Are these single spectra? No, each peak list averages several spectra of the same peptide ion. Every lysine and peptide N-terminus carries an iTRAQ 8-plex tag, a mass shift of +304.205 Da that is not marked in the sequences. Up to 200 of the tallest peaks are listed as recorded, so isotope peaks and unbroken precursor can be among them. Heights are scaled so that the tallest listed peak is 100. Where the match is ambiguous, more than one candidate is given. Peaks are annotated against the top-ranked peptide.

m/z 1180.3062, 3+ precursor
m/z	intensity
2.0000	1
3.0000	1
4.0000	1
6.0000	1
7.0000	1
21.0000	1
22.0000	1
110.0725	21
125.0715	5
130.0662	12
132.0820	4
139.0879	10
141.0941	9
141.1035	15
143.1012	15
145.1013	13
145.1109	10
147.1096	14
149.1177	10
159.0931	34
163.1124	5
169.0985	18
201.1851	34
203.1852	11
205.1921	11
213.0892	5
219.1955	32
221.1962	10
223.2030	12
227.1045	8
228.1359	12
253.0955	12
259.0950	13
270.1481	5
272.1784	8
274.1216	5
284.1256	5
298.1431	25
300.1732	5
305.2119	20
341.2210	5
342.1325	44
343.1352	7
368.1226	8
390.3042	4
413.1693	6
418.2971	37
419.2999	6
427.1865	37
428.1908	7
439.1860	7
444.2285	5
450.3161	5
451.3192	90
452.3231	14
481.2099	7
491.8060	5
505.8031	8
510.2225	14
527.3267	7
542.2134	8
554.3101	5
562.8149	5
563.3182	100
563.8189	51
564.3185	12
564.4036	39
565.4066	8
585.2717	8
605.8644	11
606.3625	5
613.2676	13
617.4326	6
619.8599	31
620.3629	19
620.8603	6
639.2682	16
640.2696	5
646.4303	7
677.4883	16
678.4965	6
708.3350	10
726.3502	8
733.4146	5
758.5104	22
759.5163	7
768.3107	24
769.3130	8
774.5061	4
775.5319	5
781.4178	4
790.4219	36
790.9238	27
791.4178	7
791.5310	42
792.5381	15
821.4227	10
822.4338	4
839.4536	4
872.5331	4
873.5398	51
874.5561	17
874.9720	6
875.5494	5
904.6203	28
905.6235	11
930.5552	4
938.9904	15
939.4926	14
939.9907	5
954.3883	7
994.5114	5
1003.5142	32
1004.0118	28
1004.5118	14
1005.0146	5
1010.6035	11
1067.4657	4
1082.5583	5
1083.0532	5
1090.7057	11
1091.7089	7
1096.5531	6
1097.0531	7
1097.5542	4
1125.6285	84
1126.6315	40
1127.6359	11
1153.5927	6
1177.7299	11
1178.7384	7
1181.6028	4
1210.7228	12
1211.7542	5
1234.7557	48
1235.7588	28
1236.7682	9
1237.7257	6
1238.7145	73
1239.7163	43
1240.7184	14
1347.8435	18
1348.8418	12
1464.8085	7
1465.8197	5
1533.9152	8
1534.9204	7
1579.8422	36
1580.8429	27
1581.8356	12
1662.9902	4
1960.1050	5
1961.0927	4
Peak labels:
imm H: 110.0725
int. PA-CO: 141.1035
imm W: 159.0931
int. PA: 169.0985
int. DP: 213.0892
int. PE: 227.1045
int. NI: 228.1359
int. DH: 253.0955
int. EE: 259.0950
int. WL-CO: 272.1784
int. SW: 274.1216
int. DPA: 284.1256
int. PAE: 298.1431
int. WL: 300.1732
tag ion: 305.2119
int. NIL: 341.2210
int. PED: 342.1325
int. PED+i: 343.1352
int. DHD: 368.1226
a1: 390.3042
int. EDPA: 413.1693
b1: 418.2971
b1+i: 419.2999
int. PAEE: 427.1865
int. PAEE+i: 428.1908
int. PEDP: 439.1860
int. WLGS: 444.2285
y1: 451.3192
y1+i: 452.3231
int. LDHD: 481.2099
b6(2+): 505.8031
int. PEDPA: 510.2225
b7-H2O(2+): 554.3101
b7(2+): 563.3182
b7(2+)+i: 563.8189
b7(2+)+2i: 564.3185
y2: 564.4036
y2+i: 565.4066
int. PAEEW: 613.2676
a3: 617.4326
b8(2+): 619.8599
b8(2+)+i: 620.3629
b8(2+)+2i: 620.8603
int. PEDPAE: 639.2682
int. PEDPAE+i: 640.2696
y3: 677.4883
y3+i: 678.4965
int. PAEEWL: 726.3502
b4: 758.5104
b4+i: 759.5163
y4-NH3: 774.5061
b11-H2O(2+): 781.4178
b11(2+): 790.4219
b11(2+)+i: 790.9238
b11(2+)+2i: 791.4178
y4: 791.5310
y4+i: 792.5381
b5: 873.5398
b5+i: 874.5561
b5+2i: 875.5494
y5: 904.6203
y5+i: 905.6235
b14(2+): 938.9904
b14(2+)+i: 939.4926
b14(2+)+2i: 939.9907
b15-H2O(2+): 994.5114
b15(2+): 1003.5142
b15(2+)+i: 1004.0118
b15(2+)+2i: 1004.5118
b15(2+)+3i: 1005.0146
b6: 1010.6035
y6: 1090.7057
y6+i: 1091.7089
b16(2+): 1096.5531
b16(2+)+i: 1097.0531
b16(2+)+2i: 1097.5542
b7: 1125.6285
b7+i: 1126.6315
b7+2i: 1127.6359
y7: 1177.7299
y7+i: 1178.7384
a8: 1210.7228
y8: 1234.7557
y8+i: 1235.7588
y8+2i: 1236.7682
b8: 1238.7145
b8+i: 1239.7163
b8+2i: 1240.7184
y9: 1347.8435
y9+i: 1348.8418
b10: 1464.8085
b10+i: 1465.8197
y10: 1533.9152
y10+i: 1534.9204
b11: 1579.8422
b11+i: 1580.8429
b11+2i: 1581.8356
y11: 1662.9902
y14: 1960.1050
y14+i: 1961.0927
Top candidate: INILDHDIPEDPAEEWLGSWINLLK
Estimated probability: 99%
Competing matches: n/a
Modified residues: only the fixed ones | Monoisotopic mass: 3537.8969 Da | Intensity explained: 82% | Bond coverage: 19 of 24 | Order not fixed by the main ion series: N2-L4, P9-E10, P12-E14

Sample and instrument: The sample originates from Escherichia coli. The technique used to fragment the peptides was HCD.